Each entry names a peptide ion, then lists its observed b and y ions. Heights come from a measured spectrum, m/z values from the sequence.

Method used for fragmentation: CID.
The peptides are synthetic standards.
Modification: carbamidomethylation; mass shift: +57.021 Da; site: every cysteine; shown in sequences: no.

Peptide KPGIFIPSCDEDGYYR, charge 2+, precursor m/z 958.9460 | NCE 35
396.261 3 b4
500.768 4 b9(2+)
501.246 1 y3
543.329 5 b5
558.267 33 y4
631.243 3 y10(2+)
656.413 26 b6
673.294 5 y5
687.785 1 y11(2+)
802.337 15 y6
894.898 14 y15(2+)
917.364 2 y7
1077.394 2 y8
1115.555 11 b10
1164.426 4 y9
1244.598 5 b11
1261.479 100 y10
1359.625 20 b12
1374.563 13 y11
1521.631 16 y12
1634.716 4 y13
1691.737 12 y14
1742.773 2 b15
1788.790 2 y15

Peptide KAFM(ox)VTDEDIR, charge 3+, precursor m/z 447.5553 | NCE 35
175.119 6 y1
200.139 2 b2
247.625 3 b4(2+)
266.640 2 y4(2+)
288.203 34 y2
297.159 6 b5(2+)
324.153 21 y5(2+)
347.683 100 b6(2+)
374.677 20 y6(2+)
403.230 18 y3
405.197 18 b7(2+)
424.211 4 y7(2+)
469.718 13 b8(2+)
494.243 16 b4
497.729 3 y8(2+)
527.232 13 b9(2+)
532.273 22 y4
571.263 7 y9(2+)
583.774 3 b10(2+)
593.312 24 b5
606.782 9 y10(2+)
647.299 69 y5
694.359 9 b6
748.347 12 y6
809.386 4 b7

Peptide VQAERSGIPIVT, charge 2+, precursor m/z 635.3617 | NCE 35
219.134 5 y2
228.134 2 b2
429.271 63 y4
469.756 7 b9(2+)
526.298 35 b10(2+)
575.833 79 b11(2+)
584.315 2 b5
671.347 1 b6
728.369 1 b7
841.453 100 b8
842.509 32 y8
938.505 2 b9
1042.589 5 y10
1051.589 12 b10